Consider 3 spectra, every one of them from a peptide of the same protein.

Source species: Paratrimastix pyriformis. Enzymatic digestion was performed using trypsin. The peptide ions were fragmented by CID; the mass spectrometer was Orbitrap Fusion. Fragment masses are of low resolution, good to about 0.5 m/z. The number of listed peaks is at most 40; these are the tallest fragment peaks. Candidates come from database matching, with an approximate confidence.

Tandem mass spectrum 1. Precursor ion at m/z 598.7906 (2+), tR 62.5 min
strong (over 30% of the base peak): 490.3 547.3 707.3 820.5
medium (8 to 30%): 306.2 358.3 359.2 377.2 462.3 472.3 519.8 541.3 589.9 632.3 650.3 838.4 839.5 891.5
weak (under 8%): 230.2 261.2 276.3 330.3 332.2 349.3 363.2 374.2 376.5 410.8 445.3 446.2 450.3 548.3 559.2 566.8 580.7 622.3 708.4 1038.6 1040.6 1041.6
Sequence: TGFALC[+57.0215]PSSTR
Match confidence: high, 99%
Assigned peaks:
276.3: y2
306.2: b3
349.3: a4
359.2: b4-H2O
363.2: y3
377.2: b4
410.8: y7++
450.3: y4
462.3: a5
472.3: b5-H2O
490.3: b5
519.8: y9++
547.3: y5
589.9: prec-H2O++
622.3: a6
632.3: b6-H2O
650.3: b6
707.3: y6
708.4: y6 isotope
820.5: y7
891.5: y8
1038.6: y9

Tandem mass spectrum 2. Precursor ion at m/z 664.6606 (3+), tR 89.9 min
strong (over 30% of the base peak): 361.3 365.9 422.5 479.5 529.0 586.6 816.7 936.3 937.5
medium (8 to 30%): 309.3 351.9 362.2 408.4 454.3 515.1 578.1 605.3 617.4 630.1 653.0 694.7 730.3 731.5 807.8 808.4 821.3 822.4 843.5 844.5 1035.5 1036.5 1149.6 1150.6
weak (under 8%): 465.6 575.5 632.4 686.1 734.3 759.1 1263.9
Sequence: [+229.1629]-SHYLINVDSEEDWR
Match confidence: high, 99%
Assigned peaks:
309.3: b3++
361.3: y2
362.2: y2 isotope
365.9: b4++
422.5: b5++
454.3: b2
479.5: b6++
529.0: b7++
575.5: y9++
586.6: b8++
605.3: y4
617.4: b3
630.1: b9++
694.7: b10++
730.3: b4
734.3: y5
759.1: b11++
816.7: b12++
821.3: y6
822.4: y6 isotope
843.5: b5
844.5: b5 isotope
936.3: y7
937.5: y7 isotope
1035.5: y8
1036.5: y8 isotope
1149.6: y9

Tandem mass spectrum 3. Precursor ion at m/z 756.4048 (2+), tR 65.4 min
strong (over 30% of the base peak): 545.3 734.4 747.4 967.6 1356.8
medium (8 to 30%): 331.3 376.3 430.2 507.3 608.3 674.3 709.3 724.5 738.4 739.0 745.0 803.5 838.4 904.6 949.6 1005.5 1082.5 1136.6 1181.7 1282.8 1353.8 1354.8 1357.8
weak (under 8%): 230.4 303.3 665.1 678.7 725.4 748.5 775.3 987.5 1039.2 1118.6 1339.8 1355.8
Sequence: [+229.1629]-TVDEETTMK[+229.1629]
Match confidence: high, 99%
Assigned peaks:
303.3: a1
331.3: b1
376.3: y1
430.2: b2
507.3: y2
545.3: b3
608.3: y3
674.3: b4
709.3: y4
747.4: prec-H2O++
775.3: a5
803.5: b5
838.4: y5
904.6: b6
949.6: y6-H2O
967.6: y6
987.5: b7-H2O
1005.5: b7
1082.5: y7
1118.6: b8-H2O
1136.6: b8
1181.7: y8

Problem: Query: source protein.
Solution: Aminoacyl-histidine dipeptidase (PAPYR_4967, A0ABQ8UIW2).

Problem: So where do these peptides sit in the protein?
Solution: TVDEETTMK (150-158), SHYLINVDSEEDWR (170-183), TGFALCPSSTR (317-327).

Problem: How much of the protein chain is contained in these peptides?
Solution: That is 34 of 497 residues, so 7%.